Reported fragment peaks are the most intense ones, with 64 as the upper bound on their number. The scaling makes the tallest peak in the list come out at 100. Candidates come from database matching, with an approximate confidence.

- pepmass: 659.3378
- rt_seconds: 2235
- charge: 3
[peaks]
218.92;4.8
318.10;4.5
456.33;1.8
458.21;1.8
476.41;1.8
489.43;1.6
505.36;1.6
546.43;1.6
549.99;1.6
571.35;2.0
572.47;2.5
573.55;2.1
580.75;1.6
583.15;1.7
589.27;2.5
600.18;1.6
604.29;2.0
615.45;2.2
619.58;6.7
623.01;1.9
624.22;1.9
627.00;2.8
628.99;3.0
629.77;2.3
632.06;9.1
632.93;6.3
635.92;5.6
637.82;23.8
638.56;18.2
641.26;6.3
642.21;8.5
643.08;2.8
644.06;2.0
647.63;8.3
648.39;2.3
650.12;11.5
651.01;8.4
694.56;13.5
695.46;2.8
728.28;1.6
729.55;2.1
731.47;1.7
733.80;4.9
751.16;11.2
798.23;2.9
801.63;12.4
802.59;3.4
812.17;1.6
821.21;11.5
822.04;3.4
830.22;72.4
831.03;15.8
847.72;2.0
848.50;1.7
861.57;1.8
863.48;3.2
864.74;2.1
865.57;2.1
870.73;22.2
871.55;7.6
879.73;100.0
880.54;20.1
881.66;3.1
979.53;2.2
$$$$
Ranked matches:
1. AM(+15.99)VGTLASHINNM(+15.99)VTGVTK (near certain, 99%)
Elemental formula: C82H142N24O28S2 | Calculated mass: 1974.9867 Da | Mass error: +2.5 ppm | Cleavages seen: 6 of 18 | Stretches of unproven order: A1-M2, T5-L6, A7-S8, H9-V17, T18-K19
Fragment matches:
b2 218.92
b3 318.10
b6 589.27
y11^2 615.45
b7-18 642.21
b7-18 13C 643.08
y12-18^2 or y12-17^2 650.12
y13^2 694.56
y7 or y14^2 751.16
y15^2 801.63
y16-18^2 or y16-17^2 821.21
y16^2 830.22
b17^2 864.74
y17-18^2 or y17-17^2 870.73
y17^2 879.73

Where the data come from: Experimental condition: run type: fraction series; organism: Methanosaeta and Candidatus Velamenicoccus archaeovorus (enrichment culture); material: cells; medium: methanogenic medium with limonene as carbon source; fraction: gel slice 10. Digestion of the proteins employed trypsin. The instrument was LTQ Orbitrap Velos, and the fragmentation method was CID. Fragment m/z values are accurate only to about 0.5.